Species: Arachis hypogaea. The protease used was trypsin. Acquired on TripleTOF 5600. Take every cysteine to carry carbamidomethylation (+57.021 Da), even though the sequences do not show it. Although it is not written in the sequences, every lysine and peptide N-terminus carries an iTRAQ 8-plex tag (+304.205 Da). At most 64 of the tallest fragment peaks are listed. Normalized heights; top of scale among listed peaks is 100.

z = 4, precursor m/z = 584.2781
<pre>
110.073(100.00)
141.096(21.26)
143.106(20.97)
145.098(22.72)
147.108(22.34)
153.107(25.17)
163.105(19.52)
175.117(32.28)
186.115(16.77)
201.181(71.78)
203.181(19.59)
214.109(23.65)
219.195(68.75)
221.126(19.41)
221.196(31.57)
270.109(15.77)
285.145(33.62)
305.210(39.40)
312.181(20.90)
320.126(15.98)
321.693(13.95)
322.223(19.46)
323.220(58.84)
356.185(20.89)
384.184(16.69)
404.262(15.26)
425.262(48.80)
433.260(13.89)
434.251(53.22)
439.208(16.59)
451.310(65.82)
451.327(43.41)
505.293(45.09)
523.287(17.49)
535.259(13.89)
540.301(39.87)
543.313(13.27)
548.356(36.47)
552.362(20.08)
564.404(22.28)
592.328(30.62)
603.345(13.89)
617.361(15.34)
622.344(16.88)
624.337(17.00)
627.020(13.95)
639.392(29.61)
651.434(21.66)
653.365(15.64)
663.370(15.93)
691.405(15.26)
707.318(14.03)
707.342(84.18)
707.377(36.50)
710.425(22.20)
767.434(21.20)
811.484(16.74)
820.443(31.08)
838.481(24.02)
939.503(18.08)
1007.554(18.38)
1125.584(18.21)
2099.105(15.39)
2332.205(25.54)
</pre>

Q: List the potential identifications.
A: EASDLQSSSGETANIDIHR
Estimated confidence: very strong, 99%

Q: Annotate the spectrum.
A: 110.073 immonium H, 175.117 y1, 305.210 whole tag, 312.181 y2, 425.262 y3, 434.251 b1, 505.293 b2, 592.328 b3, 653.365 y5, 707.342 b4, 820.443 b5, 939.503 y8, 1125.584 y10